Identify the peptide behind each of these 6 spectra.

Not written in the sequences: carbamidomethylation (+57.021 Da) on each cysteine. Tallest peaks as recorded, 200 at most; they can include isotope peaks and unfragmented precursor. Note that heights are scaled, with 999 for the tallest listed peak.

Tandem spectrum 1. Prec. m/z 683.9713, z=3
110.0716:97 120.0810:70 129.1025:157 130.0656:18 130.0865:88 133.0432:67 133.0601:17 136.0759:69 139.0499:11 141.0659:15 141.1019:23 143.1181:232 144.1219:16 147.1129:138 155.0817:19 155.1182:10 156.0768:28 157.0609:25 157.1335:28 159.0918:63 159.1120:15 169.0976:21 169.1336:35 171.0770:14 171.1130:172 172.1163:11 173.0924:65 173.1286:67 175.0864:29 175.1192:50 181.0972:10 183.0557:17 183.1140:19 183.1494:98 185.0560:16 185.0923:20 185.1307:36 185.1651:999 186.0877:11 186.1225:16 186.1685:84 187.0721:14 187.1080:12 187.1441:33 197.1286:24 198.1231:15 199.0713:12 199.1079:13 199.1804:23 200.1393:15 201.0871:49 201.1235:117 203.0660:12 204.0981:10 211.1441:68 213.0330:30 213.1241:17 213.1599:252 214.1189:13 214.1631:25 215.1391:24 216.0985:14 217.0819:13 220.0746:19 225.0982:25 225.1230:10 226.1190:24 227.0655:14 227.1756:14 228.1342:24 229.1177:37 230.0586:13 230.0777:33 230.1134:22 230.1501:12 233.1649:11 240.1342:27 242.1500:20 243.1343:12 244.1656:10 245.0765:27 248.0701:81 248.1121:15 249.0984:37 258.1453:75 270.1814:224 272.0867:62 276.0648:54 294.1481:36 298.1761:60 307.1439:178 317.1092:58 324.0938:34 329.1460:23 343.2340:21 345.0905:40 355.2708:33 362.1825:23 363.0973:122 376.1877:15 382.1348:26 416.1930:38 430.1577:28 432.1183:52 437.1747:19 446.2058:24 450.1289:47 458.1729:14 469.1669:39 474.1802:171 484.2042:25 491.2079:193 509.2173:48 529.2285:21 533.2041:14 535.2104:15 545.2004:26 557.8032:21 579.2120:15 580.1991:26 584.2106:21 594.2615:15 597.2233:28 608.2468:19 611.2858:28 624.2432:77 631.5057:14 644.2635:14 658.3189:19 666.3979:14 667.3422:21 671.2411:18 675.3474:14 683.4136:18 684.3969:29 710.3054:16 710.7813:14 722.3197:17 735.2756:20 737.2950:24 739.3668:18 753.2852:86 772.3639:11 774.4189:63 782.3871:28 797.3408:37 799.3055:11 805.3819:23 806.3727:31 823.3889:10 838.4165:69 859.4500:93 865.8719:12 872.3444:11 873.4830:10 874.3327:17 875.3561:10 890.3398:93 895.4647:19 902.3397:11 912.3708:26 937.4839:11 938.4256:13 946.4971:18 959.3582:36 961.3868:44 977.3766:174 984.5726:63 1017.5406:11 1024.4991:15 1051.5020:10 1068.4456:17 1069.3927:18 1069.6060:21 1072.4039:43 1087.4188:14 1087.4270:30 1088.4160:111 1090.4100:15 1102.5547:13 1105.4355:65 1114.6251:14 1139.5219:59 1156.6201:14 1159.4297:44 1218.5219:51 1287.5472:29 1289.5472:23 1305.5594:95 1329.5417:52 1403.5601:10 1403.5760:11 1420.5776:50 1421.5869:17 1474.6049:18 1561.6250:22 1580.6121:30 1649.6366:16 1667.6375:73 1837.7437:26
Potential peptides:
#1 VIGLSCDSIQSHEDW(+15.99)CK	fairly confident, 90%
Molecular formula: C85H132N24O31S2
Mass error: -0.5 ppm
Explained peaks:
147.1129: y1
307.1439: y2
509.2173: y3
624.2432: y4
753.2852: y5
890.3398: y6
977.3766: y7
1105.4355: y8
1218.5219: y9
1305.5594: y10
1420.5776: y11
1580.6121: y12
1667.6375: y13
1837.7437: y15
213.1599: b2
270.1814: b3
129.1025: y1-H2O
130.0865: y1-NH3
491.2079: y3-H2O
735.2756: y5-H2O
872.3444: y6-H2O
959.3582: y7-H2O
1087.4270: y8-H2O
1088.4160: y8-NH3
1287.5472: y10-H2O
1403.5601: y11-NH3
1649.6366: y13-H2O
185.1651: a2
143.1181: int IG-CO
171.1130: int IG
173.1286: int LS-CO
183.1140: int LS-H2O
185.0560: int DS-H2O
201.1235: int LS
203.0660: int DS
216.0985: int QS
217.0819: int ED-CO
220.0746: int SC-CO
225.0982: int SH
227.0655: int ED-H2O
230.0586: int SC-H2O
240.1342: int GLS-H2O
242.1500: int IQ
245.0765: int ED
248.0701: int SC
258.1453: int GLS
276.0648: int CD
363.0973: int SCD
382.1348: int HED
450.1289: int SCDS
469.1669: int SHED
584.2106: int HEDW(+15.99)
110.0716: H immonium
133.0432: C(cam) immonium
159.0918: W immonium
144.1219: int IG-CO M+1
172.1163: int IG M+1
186.1685: a2 M+1
214.1631: b2 M+1
1421.5869: y11 M+1

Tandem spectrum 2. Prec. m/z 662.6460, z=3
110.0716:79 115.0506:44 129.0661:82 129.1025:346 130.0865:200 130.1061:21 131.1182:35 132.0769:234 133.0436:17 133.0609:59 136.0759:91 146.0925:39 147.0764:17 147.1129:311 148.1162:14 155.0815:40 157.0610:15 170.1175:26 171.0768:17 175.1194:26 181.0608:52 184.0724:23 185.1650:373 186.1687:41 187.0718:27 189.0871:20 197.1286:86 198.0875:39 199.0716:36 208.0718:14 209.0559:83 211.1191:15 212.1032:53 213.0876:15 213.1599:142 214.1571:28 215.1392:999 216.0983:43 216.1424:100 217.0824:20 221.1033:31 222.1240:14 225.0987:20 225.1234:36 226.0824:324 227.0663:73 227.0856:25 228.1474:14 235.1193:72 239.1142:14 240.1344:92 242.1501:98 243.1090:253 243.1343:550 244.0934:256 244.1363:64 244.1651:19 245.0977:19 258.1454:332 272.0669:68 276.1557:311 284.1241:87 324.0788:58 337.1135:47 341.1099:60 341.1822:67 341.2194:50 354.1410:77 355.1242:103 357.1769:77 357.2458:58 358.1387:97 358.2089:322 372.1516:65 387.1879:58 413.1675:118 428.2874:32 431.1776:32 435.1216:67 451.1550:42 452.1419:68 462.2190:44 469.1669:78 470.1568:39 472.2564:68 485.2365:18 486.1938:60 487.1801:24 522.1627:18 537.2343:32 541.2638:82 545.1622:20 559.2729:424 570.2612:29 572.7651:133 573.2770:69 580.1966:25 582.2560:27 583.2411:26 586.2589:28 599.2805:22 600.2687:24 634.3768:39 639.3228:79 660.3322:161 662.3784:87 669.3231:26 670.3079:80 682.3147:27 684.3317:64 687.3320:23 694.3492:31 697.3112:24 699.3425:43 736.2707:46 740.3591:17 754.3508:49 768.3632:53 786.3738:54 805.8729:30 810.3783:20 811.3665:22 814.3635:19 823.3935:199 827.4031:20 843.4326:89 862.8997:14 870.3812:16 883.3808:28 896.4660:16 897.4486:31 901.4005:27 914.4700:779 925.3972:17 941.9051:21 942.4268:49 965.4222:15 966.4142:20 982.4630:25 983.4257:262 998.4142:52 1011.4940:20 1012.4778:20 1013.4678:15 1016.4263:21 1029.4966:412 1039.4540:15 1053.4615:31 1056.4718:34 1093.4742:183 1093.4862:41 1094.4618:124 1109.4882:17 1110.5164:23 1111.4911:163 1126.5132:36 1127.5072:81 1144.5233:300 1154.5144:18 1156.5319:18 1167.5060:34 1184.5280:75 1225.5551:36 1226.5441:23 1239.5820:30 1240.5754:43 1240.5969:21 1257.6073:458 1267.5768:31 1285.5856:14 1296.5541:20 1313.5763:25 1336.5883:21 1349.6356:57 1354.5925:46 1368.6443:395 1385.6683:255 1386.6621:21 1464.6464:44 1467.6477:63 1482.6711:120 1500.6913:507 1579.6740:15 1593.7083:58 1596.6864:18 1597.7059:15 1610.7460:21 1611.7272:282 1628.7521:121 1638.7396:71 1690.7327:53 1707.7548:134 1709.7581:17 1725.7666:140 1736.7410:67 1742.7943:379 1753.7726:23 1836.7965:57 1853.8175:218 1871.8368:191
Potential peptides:
#1 IENQDQLDDARQPGEEK as its M+1 isotope	confident, 99%
Molecular formula: C80H129N25O34
Explained peaks:
147.1129: y1
276.1557: y2
462.2190: y4
559.2729: y5
687.3320: y6
843.4326: y7
914.4700: y8
1029.4966: y9
1144.5233: y10
572.7651: y10 2+
1257.6073: y11
1385.6683: y12
1500.6913: y13
1628.7521: y14
1742.7943: y15
1871.8368: y16
243.1343: b2
357.1769: b3
485.2365: b4
600.2687: b5
129.1025: y1-H2O
130.0865: y1-NH3
258.1454: y2-H2O
387.1879: y3-H2O
541.2638: y5-H2O
669.3231: y6-H2O
670.3079: y6-NH3
896.4660: y8-H2O
897.4486: y8-NH3
1011.4940: y9-H2O
1012.4778: y9-NH3
1126.5132: y10-H2O
1127.5072: y10-NH3
1240.5754: y11-NH3
1368.6443: y12-NH3
684.3317: y12-H2O 2+
1482.6711: y13-H2O
1610.7460: y14-H2O
1611.7272: y14-NH3
805.8729: y14-H2O 2+
1725.7666: y15-NH3
862.8997: y15-H2O 2+
1853.8175: y16-H2O
225.1234: b2-H2O
582.2560: b5-H2O
583.2411: b5-NH3
823.3935: b7-H2O
215.1392: a2
155.0815: int PG
187.0718: int DA
214.1571: int QL-CO
216.0983: int EN-CO
226.0824: int EN-H2O
228.1474: int AR
242.1501: int QL
243.1090: int NQ
244.0934: int EN
284.1241: int PGE
354.1410: int ENQ-H2O
358.1387: int NQD
372.1516: int ENQ
413.1675: int PGEE
486.1938: int NQDQ
487.1801: int ENQD
130.1061: y1-H2O M+1
148.1162: y1 M+1
216.1424: a2 M+1
227.0856: int EN-H2O M+1
244.1363: b2 M+1
245.0977: int EN M+1
1386.6621: y12 M+1

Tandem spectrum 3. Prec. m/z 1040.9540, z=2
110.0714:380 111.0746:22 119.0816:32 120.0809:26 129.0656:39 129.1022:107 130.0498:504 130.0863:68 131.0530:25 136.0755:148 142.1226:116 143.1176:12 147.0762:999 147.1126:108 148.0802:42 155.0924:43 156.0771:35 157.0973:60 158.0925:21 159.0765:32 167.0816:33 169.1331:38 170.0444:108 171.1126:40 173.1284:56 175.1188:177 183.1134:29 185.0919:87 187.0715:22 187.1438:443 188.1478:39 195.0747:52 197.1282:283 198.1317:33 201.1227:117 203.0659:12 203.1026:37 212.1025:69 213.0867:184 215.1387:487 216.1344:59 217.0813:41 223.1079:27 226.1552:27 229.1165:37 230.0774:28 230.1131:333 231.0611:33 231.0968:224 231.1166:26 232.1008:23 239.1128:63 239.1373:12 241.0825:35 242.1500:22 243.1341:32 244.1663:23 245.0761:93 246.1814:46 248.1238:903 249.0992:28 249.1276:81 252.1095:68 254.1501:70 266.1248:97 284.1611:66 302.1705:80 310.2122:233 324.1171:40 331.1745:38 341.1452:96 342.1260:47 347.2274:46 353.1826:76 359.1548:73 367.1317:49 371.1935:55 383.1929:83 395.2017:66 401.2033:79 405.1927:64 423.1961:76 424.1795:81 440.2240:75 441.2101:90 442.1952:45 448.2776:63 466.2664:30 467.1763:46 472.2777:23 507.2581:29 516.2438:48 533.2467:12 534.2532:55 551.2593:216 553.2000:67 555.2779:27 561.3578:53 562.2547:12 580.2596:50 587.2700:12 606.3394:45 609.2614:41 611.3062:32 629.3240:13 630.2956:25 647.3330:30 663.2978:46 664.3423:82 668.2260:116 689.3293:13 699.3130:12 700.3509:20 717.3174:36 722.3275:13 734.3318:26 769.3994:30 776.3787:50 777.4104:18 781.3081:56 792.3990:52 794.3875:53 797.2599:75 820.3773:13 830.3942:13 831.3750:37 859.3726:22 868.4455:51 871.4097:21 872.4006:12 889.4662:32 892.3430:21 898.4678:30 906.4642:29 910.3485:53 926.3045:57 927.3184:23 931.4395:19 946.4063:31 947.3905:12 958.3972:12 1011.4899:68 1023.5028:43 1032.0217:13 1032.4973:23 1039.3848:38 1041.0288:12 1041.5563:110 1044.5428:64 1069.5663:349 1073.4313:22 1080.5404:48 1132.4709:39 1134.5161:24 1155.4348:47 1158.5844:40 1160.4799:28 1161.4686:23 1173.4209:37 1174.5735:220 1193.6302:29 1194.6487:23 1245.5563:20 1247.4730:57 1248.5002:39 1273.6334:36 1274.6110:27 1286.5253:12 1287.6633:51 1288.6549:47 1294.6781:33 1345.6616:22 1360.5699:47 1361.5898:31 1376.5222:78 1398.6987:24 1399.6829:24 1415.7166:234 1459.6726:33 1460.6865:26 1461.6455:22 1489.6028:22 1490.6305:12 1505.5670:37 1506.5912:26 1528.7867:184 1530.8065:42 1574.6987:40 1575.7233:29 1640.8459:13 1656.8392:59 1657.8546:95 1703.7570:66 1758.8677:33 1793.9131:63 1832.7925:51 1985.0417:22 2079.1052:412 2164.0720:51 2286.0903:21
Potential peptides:
#1 ITISSYEIHNDADDEETQ as its M+1 isotope	fairly confident, 90%
Molecular formula: C86H130N22O38
Explained peaks:
147.0762: y1
248.1238: y2
1173.4209: y10
1286.5253: y11
215.1387: b2
794.3875: b7
1044.5428: b9
1158.5844: b10
1459.6726: b13
1574.6987: b14
1703.7570: b15
1832.7925: b16
129.0656: y1-H2O
130.0498: y1-NH3
230.1131: y2-H2O
231.0968: y2-NH3
359.1548: y3-H2O
1155.4348: y10-H2O
781.3081: y13-NH3 2+
197.1282: b2-H2O
310.2122: b3-H2O
647.3330: b6-H2O
776.3787: b7-H2O
889.4662: b8-H2O
958.3972: b17-H2O 2+
187.1438: a2
159.0765: int DA-CO
173.1284: int IS-CO
183.1134: int IS-H2O
187.0715: int DA
201.1227: int IS
203.0659: int DD-CO
217.0813: int DE-CO
230.0774: int ND
231.0611: int DD
243.1341: int EI
245.0761: int DE
252.1095: int HN
284.1611: int TIS-H2O
302.1705: int TIS
467.1763: int SSYE
110.0714: H immonium
136.0755: Y immonium
111.0746: H immonium M+1
131.0530: y1-NH3 M+1
148.0802: y1 M+1
188.1478: a2 M+1
198.1317: b2-H2O M+1
231.1166: y2-H2O M+1
232.1008: y2-NH3 M+1
249.1276: y2 M+1
1460.6865: b13 M+1

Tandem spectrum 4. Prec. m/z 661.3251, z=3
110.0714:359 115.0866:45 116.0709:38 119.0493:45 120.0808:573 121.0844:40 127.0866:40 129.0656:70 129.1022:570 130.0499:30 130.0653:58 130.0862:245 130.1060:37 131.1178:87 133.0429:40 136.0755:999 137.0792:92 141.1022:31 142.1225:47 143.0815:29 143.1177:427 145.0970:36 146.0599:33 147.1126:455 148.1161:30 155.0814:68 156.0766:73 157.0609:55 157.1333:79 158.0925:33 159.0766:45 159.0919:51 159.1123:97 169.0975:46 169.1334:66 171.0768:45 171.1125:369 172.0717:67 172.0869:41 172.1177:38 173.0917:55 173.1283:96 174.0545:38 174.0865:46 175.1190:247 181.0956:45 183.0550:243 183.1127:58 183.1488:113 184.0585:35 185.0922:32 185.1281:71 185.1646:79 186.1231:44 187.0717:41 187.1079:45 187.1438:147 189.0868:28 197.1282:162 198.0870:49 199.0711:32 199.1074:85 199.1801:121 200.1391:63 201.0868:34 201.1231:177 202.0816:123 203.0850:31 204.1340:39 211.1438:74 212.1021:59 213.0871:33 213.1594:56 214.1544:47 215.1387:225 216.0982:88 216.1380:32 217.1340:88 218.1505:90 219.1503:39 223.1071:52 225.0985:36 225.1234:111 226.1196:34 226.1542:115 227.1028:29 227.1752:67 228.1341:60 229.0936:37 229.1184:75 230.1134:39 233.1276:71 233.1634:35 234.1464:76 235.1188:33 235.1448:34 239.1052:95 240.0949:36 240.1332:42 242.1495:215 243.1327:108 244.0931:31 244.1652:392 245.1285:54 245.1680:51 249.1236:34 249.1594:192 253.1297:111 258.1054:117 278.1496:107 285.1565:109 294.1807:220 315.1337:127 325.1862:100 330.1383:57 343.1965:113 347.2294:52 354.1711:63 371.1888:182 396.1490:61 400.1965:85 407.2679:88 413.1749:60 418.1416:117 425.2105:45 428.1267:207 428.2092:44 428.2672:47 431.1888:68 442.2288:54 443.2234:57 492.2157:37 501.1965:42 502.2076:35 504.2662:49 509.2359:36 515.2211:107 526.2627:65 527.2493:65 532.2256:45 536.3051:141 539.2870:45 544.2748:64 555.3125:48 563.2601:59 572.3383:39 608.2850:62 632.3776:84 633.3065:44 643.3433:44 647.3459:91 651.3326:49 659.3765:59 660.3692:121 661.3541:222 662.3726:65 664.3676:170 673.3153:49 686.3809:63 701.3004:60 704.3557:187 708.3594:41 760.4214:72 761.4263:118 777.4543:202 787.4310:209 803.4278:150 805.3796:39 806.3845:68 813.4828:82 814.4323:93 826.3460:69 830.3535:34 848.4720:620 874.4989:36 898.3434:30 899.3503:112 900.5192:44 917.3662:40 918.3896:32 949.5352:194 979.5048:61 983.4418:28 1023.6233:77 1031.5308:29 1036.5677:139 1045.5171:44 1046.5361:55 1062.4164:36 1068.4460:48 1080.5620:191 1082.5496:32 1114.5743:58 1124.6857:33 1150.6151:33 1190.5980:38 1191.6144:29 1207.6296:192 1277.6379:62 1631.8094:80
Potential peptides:
#1 VYHDWESYLTNNTLPK as its M+2 isotope	fairly confident, 90%
Molecular formula: C91H130N22O28
Explained peaks:
147.1126: y1
244.1652: y2
572.3383: y5
686.3809: y6
787.4310: y7
900.5192: y8
1150.6151: y10
400.1965: b3
515.2211: b4
701.3004: b5
830.3535: b6
917.3662: b7
129.1022: y1-H2O
130.0862: y1-NH3
226.1542: y2-H2O
555.3125: y5-NH3
1046.5361: y9-NH3
245.1285: b2-H2O
1062.4164: b8-H2O
235.1448: a2
330.1383: int TNN
431.1888: int TNNT
443.2234: int LTNN
110.0714: H immonium
136.0755: Y immonium
159.0919: W immonium
137.0792: Y immonium M+1
148.1161: y1 M+1
245.1680: y2 M+1

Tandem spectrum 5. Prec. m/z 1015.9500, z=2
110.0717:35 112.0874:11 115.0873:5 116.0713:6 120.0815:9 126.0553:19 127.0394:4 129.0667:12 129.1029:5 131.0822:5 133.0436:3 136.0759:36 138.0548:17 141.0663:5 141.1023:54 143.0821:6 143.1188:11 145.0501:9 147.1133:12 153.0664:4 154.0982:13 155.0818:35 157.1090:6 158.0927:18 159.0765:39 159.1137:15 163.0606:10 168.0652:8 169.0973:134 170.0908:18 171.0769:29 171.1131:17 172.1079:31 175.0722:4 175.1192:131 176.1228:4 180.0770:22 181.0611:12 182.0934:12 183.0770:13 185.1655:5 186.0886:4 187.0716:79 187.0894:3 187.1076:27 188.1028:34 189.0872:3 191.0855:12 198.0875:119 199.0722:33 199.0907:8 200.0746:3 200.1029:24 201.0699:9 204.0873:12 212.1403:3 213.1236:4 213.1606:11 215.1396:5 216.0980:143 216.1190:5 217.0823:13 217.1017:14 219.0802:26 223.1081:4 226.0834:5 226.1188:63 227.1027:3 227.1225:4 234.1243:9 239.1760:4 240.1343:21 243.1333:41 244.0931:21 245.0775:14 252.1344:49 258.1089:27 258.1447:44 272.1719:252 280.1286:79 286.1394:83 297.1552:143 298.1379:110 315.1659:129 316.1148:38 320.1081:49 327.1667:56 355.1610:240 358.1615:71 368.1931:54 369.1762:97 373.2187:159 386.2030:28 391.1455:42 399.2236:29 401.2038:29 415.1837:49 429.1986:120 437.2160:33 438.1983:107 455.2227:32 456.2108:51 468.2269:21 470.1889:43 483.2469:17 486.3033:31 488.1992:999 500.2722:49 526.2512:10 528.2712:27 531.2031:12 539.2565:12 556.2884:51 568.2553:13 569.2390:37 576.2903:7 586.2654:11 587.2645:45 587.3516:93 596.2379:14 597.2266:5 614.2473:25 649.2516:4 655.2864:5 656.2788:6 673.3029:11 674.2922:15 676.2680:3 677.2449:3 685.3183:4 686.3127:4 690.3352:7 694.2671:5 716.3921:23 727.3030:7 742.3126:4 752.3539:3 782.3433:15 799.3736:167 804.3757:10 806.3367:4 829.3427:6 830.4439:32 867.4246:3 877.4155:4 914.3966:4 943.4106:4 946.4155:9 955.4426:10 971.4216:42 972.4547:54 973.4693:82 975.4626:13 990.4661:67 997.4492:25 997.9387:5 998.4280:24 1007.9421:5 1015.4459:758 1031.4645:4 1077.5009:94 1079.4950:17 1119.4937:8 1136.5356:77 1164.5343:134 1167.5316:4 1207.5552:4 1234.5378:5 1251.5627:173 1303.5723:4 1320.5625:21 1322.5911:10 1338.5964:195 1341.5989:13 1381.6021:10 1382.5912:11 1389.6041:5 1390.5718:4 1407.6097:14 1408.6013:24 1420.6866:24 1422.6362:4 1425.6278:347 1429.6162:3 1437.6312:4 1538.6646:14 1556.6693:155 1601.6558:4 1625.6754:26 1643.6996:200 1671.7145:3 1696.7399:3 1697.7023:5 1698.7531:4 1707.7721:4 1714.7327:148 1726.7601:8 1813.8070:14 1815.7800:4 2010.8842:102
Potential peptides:
#1 QSVASMSSSSSCNETLTPR as its M+2 isotope	confident, 99%
Molecular formula: C78H133N25O34S2
Explained peaks:
175.1192: y1
272.1719: y2
373.2187: y3
486.3033: y4
587.3516: y5
716.3921: y6
830.4439: y7
990.4661: y8
1077.5009: y9
539.2565: y9 2+
1164.5343: y10
1251.5627: y11
1338.5964: y12
1425.6278: y13
1556.6693: y14
1643.6996: y15
1714.7327: y16
1813.8070: y17
216.0980: b2
315.1659: b3
386.2030: b4
157.1090: y1-H2O
158.0927: y1-NH3
972.4547: y8-H2O
1234.5378: y11-NH3
1407.6097: y13-H2O
1408.6013: y13-NH3
1538.6646: y14-H2O
1696.7399: y16-H2O
1697.7023: y16-NH3
198.0875: b2-H2O
199.0722: b2-NH3
297.1552: b3-H2O
298.1379: b3-NH3
368.1931: b4-H2O
369.1762: b4-NH3
455.2227: b5-H2O
456.2108: b5-NH3
586.2654: b6-H2O
673.3029: b7-H2O
188.1028: a2
131.0822: int AS-CO
141.0663: int AS-H2O
143.1188: int VA-CO
159.0765: int AS
159.1137: int SV-CO
169.0973: int SV-H2O
171.1131: int VA
175.0722: int SS
187.1076: int SV
191.0855: int SM-CO
201.0699: int SM-H2O
215.1396: int TL
219.0802: int SM
226.0834: int NE-H2O
240.1343: int SVA-H2O
244.0931: int NE
258.1447: int SVA
112.0874: R-NH3 immonium
133.0436: C(cam) immonium
176.1228: y1 M+1
199.0907: b2-H2O M+1
200.0746: b2-NH3 M+1
217.1017: b2 M+1
587.2645: b6-H2O M+1

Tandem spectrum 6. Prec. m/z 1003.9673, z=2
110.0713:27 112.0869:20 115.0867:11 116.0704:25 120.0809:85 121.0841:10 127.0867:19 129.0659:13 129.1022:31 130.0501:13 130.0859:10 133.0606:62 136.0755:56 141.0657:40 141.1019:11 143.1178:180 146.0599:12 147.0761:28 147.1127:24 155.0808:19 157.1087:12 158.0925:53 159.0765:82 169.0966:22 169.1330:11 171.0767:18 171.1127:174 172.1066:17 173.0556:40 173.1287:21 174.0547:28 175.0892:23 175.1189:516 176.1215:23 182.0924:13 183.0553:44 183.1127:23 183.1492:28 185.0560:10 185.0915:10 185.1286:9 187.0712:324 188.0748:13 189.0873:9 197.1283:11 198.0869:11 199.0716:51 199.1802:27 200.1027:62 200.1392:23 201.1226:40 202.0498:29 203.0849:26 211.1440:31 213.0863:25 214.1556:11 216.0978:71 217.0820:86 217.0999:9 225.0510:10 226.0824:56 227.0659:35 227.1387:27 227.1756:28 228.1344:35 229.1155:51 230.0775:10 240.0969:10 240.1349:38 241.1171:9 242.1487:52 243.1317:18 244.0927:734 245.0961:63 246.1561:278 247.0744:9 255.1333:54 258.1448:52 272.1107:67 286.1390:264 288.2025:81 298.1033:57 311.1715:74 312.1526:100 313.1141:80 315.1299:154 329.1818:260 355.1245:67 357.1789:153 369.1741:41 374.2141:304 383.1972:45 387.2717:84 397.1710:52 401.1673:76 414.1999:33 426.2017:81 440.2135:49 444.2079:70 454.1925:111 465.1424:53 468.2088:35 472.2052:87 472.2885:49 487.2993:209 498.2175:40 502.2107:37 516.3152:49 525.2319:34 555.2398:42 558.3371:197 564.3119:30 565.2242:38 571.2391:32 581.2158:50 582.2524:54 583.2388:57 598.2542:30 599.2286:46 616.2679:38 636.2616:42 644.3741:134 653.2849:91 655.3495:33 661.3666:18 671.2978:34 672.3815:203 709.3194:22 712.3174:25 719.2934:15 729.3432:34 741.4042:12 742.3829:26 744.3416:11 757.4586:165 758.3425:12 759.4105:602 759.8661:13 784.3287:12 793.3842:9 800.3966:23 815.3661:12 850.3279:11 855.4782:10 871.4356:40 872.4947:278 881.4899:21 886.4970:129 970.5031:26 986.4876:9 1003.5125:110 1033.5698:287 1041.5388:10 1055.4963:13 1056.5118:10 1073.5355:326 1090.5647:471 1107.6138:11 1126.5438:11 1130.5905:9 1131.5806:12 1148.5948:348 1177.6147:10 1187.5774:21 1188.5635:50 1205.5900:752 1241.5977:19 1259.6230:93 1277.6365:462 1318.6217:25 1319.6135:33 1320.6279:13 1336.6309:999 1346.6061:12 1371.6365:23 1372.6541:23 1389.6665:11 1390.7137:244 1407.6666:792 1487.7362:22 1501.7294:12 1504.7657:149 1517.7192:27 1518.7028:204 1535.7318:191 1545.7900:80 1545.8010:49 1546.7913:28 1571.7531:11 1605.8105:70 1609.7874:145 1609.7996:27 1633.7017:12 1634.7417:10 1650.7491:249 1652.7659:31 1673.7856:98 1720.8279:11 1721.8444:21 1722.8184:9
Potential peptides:
#1 GEGLDQAMDW(+31.99)LSNALQAR	fairly confident, 90%
Molecular formula: C83H131N25O31S
Mass error: +1.8 ppm
Explained peaks:
175.1189: y1
246.1561: y2
374.2141: y3
487.2993: y4
558.3371: y5
672.3815: y6
759.4105: y7
872.4947: y8
1090.5647: y9
1205.5900: y10
1336.6309: y11
1407.6666: y12
1535.7318: y13
1650.7491: y14
187.0712: b2
244.0927: b3
357.1789: b4
472.2052: b5
671.2978: b7
1633.7017: b15
157.1087: y1-H2O
158.0925: y1-NH3
655.3495: y6-NH3
741.4042: y7-H2O
742.3829: y7-NH3
1073.5355: y9-NH3
1187.5774: y10-H2O
1188.5635: y10-NH3
1318.6217: y11-H2O
1319.6135: y11-NH3
1389.6665: y12-H2O
1517.7192: y13-H2O
1518.7028: y13-NH3
226.0824: b3-H2O
454.1925: b5-H2O
582.2524: b6-H2O
583.2388: b6-NH3
653.2849: b7-H2O
784.3287: b8-H2O
159.0765: a2
216.0978: a3
329.1818: a4
444.2079: a5
143.1178: int GL-CO
171.1127: int GL
172.1066: int QA-CO
173.1287: int LS-CO
175.0892: int AM-CO
183.1127: int LS-H2O
185.1286: int AL
200.1027: int QA
201.1226: int LS
203.0849: int AM
214.1556: int LQ-CO
242.1487: int LQ
247.0744: int MD
286.1390: int GLD
315.1299: int DQA
414.1999: int GLDQ
465.1424: int MDW(+31.99)
112.0869: R-NH3 immonium
176.1215: y1 M+1
188.0748: b2 M+1
217.0999: a3 M+1
245.0961: b3 M+1
1320.6279: y11-NH3 M+1

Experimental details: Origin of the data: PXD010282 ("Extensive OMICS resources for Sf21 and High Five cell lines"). The study covers Spodoptera frugiperda and Trichoplusia ni. Digested with trypsin. Where isotope peaks gave a fragment's charge, it was converted to its singly charged m/z.